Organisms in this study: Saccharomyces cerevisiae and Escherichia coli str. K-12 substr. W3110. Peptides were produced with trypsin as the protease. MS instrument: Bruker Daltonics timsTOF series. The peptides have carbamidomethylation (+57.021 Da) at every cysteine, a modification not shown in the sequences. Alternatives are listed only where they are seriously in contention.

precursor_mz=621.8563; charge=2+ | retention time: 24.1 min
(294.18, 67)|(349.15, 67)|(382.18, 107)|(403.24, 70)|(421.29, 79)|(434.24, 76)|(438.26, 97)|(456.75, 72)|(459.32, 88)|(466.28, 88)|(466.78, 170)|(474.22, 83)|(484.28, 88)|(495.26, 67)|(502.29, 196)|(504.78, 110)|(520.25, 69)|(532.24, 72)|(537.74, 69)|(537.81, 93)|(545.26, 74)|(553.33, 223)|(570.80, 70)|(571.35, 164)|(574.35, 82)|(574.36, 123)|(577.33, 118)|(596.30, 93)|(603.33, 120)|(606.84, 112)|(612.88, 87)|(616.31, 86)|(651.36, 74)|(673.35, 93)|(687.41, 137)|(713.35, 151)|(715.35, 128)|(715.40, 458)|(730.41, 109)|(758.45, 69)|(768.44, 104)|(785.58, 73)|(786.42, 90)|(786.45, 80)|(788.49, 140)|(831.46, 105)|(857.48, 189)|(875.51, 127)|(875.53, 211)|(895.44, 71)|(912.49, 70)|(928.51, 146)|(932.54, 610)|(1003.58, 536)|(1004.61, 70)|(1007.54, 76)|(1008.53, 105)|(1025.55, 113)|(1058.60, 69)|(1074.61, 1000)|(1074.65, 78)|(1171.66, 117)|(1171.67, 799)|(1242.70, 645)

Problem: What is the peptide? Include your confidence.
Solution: {"APAAGSTLDKIAK": 0.99}

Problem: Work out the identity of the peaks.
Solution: y11 = 1074.61; y12 = 1171.67; p = 1242.70; y9 = 932.54; y10 = 1003.58; y10++ = 502.29; y9++ = 466.78; y7 = 788.49; y8 = 875.51; y12-H2O++ = 577.33; b11 = 1025.55; b11-NH3++ = 504.78; b11-NH3 = 1008.53; y8++ = 438.26; y11++ = 537.81; y4 = 459.32; y5 = 574.35; b11-H2O = 1007.54; b10-NH3 = 895.44; b10 = 912.49

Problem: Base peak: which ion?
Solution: m/z: 1074.61 | Ion: y11 | Description: the last 11 residues (AAGSTLDKIAK), charge 1+

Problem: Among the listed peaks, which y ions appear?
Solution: y4, y5, y7, y8, y9, y10, y11 and y12.

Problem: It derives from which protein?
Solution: Glutamate/aspartate import solute-binding protein (gltI, P37902, Escherichia coli), residues 26 to 38.

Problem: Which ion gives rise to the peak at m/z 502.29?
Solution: At m/z 502.29: y10++, corresponding to the last 10 residues (AGSTLDKIAK), charge 2+.